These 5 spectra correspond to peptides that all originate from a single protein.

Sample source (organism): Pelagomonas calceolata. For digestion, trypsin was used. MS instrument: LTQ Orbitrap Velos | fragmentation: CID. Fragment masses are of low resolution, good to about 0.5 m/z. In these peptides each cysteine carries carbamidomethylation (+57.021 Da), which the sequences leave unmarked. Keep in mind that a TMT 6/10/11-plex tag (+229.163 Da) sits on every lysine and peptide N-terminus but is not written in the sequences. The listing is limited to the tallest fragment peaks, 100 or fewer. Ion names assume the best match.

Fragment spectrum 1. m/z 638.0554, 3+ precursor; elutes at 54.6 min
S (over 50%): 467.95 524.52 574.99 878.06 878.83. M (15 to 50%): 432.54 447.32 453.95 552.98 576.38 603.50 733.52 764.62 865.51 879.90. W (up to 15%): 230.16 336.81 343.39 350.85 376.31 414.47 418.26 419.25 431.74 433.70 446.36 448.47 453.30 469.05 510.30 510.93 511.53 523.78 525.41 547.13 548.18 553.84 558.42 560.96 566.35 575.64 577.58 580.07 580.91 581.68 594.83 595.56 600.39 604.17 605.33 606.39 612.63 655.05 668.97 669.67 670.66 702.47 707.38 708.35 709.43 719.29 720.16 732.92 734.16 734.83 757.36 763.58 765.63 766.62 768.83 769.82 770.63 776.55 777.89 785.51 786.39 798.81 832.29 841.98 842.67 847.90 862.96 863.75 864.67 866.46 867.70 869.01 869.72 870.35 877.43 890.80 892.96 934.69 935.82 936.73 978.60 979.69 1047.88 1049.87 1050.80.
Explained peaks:
mz,ion
467.95,b4 2+
524.52,b5 2+
574.99,b6 2+
603.50,b7 2+
447.32,y2
764.62,y5
865.51,y6
576.38,y3
432.54,b3 2+
733.52,b9 2+
668.97,b8 2+
866.46,y6 isotope
376.31,y1
765.63,y5 isotope
707.38,y4
768.83,b10 2+
785.51,y10 2+
978.60,y7
350.85,b2 2+
448.47,y2 isotope
934.69,b4
708.35,y4 isotope
558.42,y3-H2O
979.69,y7 isotope
935.82,b4 isotope
Hits:
1. LKYAITGMEAK, 99%

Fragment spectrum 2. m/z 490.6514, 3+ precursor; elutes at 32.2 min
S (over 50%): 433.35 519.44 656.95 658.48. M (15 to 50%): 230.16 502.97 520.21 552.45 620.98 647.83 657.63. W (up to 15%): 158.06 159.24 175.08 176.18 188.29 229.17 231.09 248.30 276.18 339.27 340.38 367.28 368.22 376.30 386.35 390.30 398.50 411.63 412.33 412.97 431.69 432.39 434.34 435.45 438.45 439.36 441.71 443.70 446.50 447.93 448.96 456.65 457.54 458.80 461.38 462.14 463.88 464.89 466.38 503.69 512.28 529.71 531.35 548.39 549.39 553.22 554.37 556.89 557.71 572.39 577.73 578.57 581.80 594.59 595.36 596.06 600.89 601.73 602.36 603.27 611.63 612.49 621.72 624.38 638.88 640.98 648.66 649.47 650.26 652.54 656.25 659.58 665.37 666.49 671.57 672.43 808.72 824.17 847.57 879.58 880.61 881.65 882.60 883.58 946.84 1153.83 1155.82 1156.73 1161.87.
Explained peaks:
mz,ion
519.44,b5 2+
433.35,y2
552.45,y6 2+
502.97,y5 2+
412.33,b3 2+
367.28,b1
462.14,b4 2+
434.34,y2 isotope
548.39,y3
466.38,b2
438.45,a2
339.27,a1
549.39,y3 isotope
376.30,y1
368.22,b1 isotope
Hits:
1. HVKVDGK, 99%

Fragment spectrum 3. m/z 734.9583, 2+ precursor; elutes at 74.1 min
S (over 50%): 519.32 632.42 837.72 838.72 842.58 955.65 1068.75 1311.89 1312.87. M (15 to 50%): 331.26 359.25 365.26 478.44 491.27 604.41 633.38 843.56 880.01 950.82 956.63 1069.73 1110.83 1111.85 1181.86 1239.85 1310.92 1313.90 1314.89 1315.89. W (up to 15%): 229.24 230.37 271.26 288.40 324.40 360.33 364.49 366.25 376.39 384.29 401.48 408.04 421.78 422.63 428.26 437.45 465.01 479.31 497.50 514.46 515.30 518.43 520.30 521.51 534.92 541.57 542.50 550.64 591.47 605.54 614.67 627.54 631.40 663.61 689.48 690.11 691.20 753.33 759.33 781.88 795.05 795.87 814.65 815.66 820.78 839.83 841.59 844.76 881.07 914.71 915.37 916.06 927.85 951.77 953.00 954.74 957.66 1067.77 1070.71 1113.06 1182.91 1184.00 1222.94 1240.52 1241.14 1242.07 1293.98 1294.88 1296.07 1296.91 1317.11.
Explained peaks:
mz,ion
837.72,y7
842.58,b5
632.42,b3
955.65,b6
519.32,b2
1068.75,b7
838.72,y7 isotope
1110.83,y9
843.56,b5 isotope
1111.85,y9 isotope
956.63,b6 isotope
604.41,a3
359.25,b1
950.82,y8
1181.86,b8
1069.73,b7 isotope
633.38,b3 isotope
331.26,a1
491.27,a2
520.30,b2 isotope
1182.91,b8 isotope
1294.88,b9
951.77,y8 isotope
1296.07,b9 isotope
514.46,y4
271.26,y2-NH3
360.33,b1 isotope
288.40,y2
497.50,y4-NH3
401.48,y3
515.30,y4 isotope
627.54,y5
Hits:
1. ECLPLILILR, 99%

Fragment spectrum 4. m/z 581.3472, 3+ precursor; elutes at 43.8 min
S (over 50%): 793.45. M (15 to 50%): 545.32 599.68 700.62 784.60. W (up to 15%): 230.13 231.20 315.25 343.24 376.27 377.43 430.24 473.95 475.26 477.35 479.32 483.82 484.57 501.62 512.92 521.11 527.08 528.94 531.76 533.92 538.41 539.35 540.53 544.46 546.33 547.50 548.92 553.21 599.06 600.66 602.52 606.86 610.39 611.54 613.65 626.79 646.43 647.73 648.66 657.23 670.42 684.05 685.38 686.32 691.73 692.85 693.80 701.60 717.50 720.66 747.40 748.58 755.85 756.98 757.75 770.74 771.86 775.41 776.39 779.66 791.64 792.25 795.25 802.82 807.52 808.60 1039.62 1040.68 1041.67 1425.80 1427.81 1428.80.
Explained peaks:
mz,ion
599.68,y6 2+
545.32,b3
700.62,y8 2+
484.57,y4 2+
376.27,y1
602.52,b7 2+
546.33,b3 isotope
684.05,b8 2+
539.35,y2
343.24,b1
610.39,y3
775.41,b5
315.25,a1
540.53,y2 isotope
776.39,b5 isotope
377.43,y1 isotope
611.54,y3 isotope
Hits:
1. ISDTEKAYK, 99%

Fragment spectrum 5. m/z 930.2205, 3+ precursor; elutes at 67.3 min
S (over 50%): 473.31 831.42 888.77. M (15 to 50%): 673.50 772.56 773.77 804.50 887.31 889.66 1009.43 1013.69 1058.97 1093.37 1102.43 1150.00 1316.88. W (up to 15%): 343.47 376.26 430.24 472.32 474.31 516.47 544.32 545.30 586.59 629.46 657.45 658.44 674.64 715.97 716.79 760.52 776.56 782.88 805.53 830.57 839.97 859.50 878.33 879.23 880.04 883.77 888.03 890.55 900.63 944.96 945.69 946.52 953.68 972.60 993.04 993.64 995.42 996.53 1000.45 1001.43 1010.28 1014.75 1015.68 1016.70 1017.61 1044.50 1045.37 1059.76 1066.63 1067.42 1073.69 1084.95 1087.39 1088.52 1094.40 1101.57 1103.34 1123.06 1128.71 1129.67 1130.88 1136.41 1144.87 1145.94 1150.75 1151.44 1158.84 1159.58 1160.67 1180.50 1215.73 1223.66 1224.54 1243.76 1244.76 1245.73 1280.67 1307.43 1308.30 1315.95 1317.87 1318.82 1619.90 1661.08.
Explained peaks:
mz,ion
888.77,b12 2+
831.42,b11 2+
473.31,y2
1009.43,b14 2+
773.77,b10 2+
1058.97,b15 2+
1102.43,b16 2+
1013.69,y7
1093.37,b16-H2O 2+
804.50,b5
673.50,y4
887.31,y12 2+
772.56,y5
474.31,y2 isotope
1158.84,b17 2+
657.45,b4
1014.75,y7 isotope
1128.71,y8
544.32,b3
1016.70,b7
805.53,b5 isotope
1223.66,y18 2+
1129.67,y8 isotope
674.64,y4 isotope
1017.61,b7 isotope
376.26,y1
1066.63,y15 2+
715.97,b9 2+
900.63,y6
1243.76,y9
629.46,a4
658.44,b4 isotope
1244.76,y9 isotope
993.04,y14 2+
545.30,b3 isotope
430.24,b2
1661.08,b11
776.56,a5
1073.69,b8
Hits:
1. LSNIFIVGKDDDLQVSLPK, 99%

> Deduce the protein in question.
40S ribosomal protein S4 (PECAL_3P09640, A0A8J2SF97).

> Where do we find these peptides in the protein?
ECLPLILILR (40-49), LKYAITGMEAK (52-62), HVKVDGK (69-75), ISDTEKAYK (114-122), LSNIFIVGKDDDLQVSLPK (222-240).

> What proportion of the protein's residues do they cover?
Sequence coverage is 22% (56 of 260 residues).